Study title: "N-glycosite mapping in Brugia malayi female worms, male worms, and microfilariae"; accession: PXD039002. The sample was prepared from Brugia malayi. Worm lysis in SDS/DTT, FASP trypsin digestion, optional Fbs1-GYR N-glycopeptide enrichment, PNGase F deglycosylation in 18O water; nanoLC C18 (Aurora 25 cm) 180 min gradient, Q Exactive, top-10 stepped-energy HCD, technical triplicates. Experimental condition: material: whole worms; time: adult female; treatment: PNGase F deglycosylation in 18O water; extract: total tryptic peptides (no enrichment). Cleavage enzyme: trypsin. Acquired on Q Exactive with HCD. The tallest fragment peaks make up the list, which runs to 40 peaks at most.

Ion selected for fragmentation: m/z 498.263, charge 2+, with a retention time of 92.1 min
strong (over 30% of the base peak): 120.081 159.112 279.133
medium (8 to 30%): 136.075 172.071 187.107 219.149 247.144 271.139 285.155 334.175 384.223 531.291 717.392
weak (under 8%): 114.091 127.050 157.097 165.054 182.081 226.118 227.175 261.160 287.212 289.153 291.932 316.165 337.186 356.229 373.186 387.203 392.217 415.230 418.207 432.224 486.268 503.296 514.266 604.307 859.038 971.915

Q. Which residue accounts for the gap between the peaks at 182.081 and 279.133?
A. Taking the difference yields 97.052, in agreement with proline (P), residue mass 97.053.

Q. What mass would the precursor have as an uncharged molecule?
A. In daltons, 994.511, from (m/z − 1.00728) × 2.

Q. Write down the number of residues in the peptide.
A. It contains 9 residues.

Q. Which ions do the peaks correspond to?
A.
182.081: y1 +Y
279.133: y2 +P
392.217: y3 +L
187.107: b2 +SV
334.175: b3 +F
604.307: b6 +VGN
717.392: b7 +L
316.165: b3-H2O
415.230: b4-H2O
159.112: a2
157.097: VG internal
172.071: GN internal
219.149: VF-CO internal
247.144: VF internal
271.139: VGN internal
285.155: GNL internal
384.223: VGNL internal
418.207: FVGN internal
120.081: immonium F
136.075: immonium Y

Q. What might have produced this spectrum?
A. SVFVGNLPY
Match probability: 95%
Other candidates: none close

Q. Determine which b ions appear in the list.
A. b2, b3, b6 and b7.

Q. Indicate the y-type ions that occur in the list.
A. y1, y2 and y3.

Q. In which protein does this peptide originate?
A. Putative RNA binding protein (bm-rbp-1, P90699), residues 4 to 12.